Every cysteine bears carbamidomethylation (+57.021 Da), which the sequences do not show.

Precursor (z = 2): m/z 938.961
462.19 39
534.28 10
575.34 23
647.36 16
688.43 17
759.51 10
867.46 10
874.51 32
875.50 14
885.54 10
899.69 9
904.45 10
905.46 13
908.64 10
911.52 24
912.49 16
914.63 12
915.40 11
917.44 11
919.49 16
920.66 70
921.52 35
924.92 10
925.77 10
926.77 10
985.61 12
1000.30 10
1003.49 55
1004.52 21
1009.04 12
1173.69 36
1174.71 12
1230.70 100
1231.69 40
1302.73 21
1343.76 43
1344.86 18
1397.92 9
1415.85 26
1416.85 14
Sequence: AFDSLIGGIEDALIN(+0.98)GDR [95%]
Formula: C81H129N21O30 | Monoisotopic mass: 1875.9214 Da | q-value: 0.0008 | Precursor neutral mass: 1875.907 Da | Residues the ladder does not order: A1-L5, G8-I9, E10-D11, N15-R18
Marked peaks:
mz,ion
462.19,y4
534.28,b5
575.34,y5
647.36,b6
688.43,y6
759.51,y7
874.51,y8 or b9
985.61,b10-H2O
1003.49,y9
1004.52,y9 13C
1173.69,y11
1174.71,y11 13C
1230.70,y12
1231.69,y12 13C
1302.73,b13
1343.76,y13
1344.86,y13 13C
1415.85,b14
1416.85,b14 13C

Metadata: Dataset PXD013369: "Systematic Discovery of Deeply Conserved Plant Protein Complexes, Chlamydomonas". The sample was prepared from Chlamydomonas reinhardtii. Sample conditions: run type: fraction series; strain: UTEX 2337 (cell wall-less); material: whole cells; extract: nuclear extract (CelLytic PN kit); method: size exclusion fractionation (BioSep-SEC-s4000), Orbitrap Fusion; fraction: 34. Proteins were proteolysed with trypsin. Low-resolution MS/MS; allow 0.5 m/z on fragment masses.